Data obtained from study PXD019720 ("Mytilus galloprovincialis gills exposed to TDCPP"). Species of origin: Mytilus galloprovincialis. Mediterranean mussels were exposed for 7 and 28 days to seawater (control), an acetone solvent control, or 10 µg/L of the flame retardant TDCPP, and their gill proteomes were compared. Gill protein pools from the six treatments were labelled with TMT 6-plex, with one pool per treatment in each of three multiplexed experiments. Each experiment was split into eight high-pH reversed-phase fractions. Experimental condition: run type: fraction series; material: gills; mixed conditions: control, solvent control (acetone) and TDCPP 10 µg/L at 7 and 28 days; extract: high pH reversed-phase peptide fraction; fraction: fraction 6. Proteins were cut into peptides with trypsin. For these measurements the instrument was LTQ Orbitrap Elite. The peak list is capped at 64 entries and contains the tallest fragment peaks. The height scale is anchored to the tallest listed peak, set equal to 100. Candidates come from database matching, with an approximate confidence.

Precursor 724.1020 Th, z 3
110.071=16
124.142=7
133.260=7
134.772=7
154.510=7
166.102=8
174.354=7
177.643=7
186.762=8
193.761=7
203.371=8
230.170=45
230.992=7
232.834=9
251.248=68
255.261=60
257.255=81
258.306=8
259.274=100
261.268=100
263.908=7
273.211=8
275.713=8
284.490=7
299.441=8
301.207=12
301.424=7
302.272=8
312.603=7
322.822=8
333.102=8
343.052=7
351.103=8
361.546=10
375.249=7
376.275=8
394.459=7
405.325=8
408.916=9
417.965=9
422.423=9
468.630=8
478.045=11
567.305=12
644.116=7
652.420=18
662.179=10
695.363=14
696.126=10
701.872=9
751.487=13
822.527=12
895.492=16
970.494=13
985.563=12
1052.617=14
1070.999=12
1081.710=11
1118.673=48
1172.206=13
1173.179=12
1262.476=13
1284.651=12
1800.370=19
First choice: (+229.16)-AHEGAK(+229.16)PAQAVYLK(+229.16) (prob. 0.99)
Molecular formula: C91[13C]12H167N22[15N]3O25 | Calculated mass: 2169.2879 Da | Mass error: -1.7 ppm | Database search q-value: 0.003 | Protein: Coronin-1B/1C/6 (MGAL_10B050757, A0A8B6EMU2) | Species: Mytilus galloprovincialis | Residues whose order the peaks leave open: H2-E3, G4-A5, P7-Q9, Y12-L13
Ion assignments:
y1 +K(+229.16): 376.28
y3 +YL: 652.42
y4 +V: 751.49
y5 +A: 822.53
y8 +PAQ: 1118.67
b1 +(+229.16)-A: 301.21
b3 +HE: 567.31
b5 +GA: 695.36
b6 +K(+229.16): 1052.62
a1: 273.21
immonium H: 110.07
whole tag: 230.17